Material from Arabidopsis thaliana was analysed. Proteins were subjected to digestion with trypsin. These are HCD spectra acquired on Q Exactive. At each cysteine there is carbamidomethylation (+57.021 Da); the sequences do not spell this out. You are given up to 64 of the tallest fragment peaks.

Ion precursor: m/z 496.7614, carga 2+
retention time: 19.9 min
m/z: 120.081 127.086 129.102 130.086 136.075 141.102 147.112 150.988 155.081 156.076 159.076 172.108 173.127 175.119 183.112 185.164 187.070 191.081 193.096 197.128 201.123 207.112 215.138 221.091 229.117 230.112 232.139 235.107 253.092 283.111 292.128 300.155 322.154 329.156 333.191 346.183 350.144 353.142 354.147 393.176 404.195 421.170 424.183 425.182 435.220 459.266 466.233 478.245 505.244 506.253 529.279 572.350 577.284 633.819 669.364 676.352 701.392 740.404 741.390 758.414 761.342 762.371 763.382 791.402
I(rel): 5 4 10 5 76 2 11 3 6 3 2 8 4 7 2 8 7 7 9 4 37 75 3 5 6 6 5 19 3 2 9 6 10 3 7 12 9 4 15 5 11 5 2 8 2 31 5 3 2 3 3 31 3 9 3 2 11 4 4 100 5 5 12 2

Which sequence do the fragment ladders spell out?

Charge 2+ and m/z 496.7614 put the neutral mass of the precursor at 991.508 Da.

Stepping through the y ions from the C-terminus, beginning from water plus a proton (19.018):
y1 175.119: +156.101 = R
y2 232.139: +57.020 = G
y3 346.183: +114.044 = N
y4 459.266: +113.083 = L/I
y5 572.350: +113.084 = L/I
y6 701.392: +129.042 = E
y7 758.414: +57.022 = G
From the last y ion up to MH+: 234.10 = a gap that may be A + Y, or F + S, or H + P (this step gives no order)

Start at 1.007 (a proton) and follow the b series from the N-terminus:
b2 235.107: +234.100 = a gap that may be A + Y, or F + S, or H + P (this step gives no order)
b3 292.128: +57.021 = G
b4 421.170: +129.042 = E

The steps fix [234.100 Da]GELLNGR, where a mass stands for residues that they leave open. Each L may be isoleucine.

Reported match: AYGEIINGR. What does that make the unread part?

Gap 234.100 -> AY (234.100)
Whole peptide: calculated 991.509 Da, measured 991.508.

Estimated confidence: firm, 99%
Fragment assignments: 175.119 [y1] | 232.139 [y2] | 346.183 [y3] | 459.266 [y4] | 572.350 [y5] | 701.392 [y6] | 758.414 [y7] | 235.107 [b2] | 292.128 [b3] | 421.170 [b4] | 329.156 [y3-17] | 740.404 [y7-18] | 741.390 [y7-17] | 207.112 [a2] | 393.176 [a4] | 159.076 [GE-28 internal] | 187.070 [GE internal] | 193.096 [YG-28 internal] | 221.091 [YG internal] | 300.155 [GEI internal] | 136.075 [immonium Y]